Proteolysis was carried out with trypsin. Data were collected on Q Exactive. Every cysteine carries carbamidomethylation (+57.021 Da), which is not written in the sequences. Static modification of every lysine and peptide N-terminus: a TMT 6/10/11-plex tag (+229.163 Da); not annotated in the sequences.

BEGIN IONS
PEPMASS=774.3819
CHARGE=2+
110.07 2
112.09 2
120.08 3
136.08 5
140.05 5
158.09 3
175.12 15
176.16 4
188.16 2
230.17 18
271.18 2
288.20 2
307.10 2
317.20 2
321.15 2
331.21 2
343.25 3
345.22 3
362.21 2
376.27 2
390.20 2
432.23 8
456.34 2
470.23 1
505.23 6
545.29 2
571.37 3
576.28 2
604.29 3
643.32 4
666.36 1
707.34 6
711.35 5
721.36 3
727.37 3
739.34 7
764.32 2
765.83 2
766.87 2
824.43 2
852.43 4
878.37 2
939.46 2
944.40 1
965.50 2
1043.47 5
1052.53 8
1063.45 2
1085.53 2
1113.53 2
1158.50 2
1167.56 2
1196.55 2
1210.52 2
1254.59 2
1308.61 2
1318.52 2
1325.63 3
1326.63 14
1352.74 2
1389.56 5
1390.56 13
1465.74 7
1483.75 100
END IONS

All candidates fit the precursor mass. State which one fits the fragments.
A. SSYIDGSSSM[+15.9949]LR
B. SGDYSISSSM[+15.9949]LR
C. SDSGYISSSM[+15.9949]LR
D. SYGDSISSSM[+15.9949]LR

Best fit: C

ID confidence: 99%
Peak identities:
112.09: immonium R-NH3
136.08: immonium Y
158.09: y1-NH3+
175.12: y1+
230.17: tag ion
271.18: y2-NH3+
288.20: y2+
317.20: b1+
432.23: b2+
576.28: b4+
711.35: a5+
739.34: b5+
824.43: a6+
852.43: b6+
939.46: b7+
965.50: y9-CH4SO+
1052.53: y10-CH4SO+
1085.53: a9+
1113.53: b9+
1167.56: y11-CH4SO+
1196.55: b10-CH4SO+